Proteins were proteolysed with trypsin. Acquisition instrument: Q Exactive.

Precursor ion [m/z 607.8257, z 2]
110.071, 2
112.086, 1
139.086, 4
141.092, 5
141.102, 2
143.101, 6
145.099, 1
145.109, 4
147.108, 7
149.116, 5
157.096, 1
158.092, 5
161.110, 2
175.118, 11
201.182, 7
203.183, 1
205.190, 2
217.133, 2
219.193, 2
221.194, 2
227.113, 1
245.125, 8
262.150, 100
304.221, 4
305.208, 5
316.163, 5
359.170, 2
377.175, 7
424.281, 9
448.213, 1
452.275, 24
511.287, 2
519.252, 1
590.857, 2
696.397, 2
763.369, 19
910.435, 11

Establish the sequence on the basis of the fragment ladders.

Precursor (2+) at m/z 607.8257: neutral mass 1213.637 Da.

y series, reading in from the C-terminus, initial value water plus a proton (19.018):
y1 175.118: +156.100 = R
y2 262.150: +87.032 = S
y3 377.175: +115.025 = possibly D
y4 448.213: +71.038 = A
y5 519.252: +71.039 = A
y7 763.369: +244.117 = tentatively F + P, or L/I + M, order unknown
End of the y ladder to MH+: 451.28 = F with the terminal +304.21

b ladder as read from the N-terminus, with a proton (1.007) as the base:
b1 452.275: +451.268 = F with the terminal +304.21
b3 696.397: +244.122 = tentatively F + P, or L/I + M, order unknown

What the steps support is (itraq8)-F{244.122}AA{115.025}SR; they leave the rest open.

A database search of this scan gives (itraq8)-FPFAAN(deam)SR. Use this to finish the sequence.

244.122 Da is PF, whose residues add up to 244.121.
115.025 Da is N(deam), whose residues add up to 115.027.
The whole peptide comes to 1213.640 Da, against 1213.637 measured.

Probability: 0.99
Matched peaks: 112.09 imm. R-NH3, 158.09 y1-NH3, 175.12 y1, 245.13 y2-NH3, 262.15 y2, 316.16 internal-PFA, 359.17 y3-H2O, 377.18 y3, 424.28 a1, 448.21 y4, 452.28 b1, 519.25 y5, 696.40 b3, 763.37 y7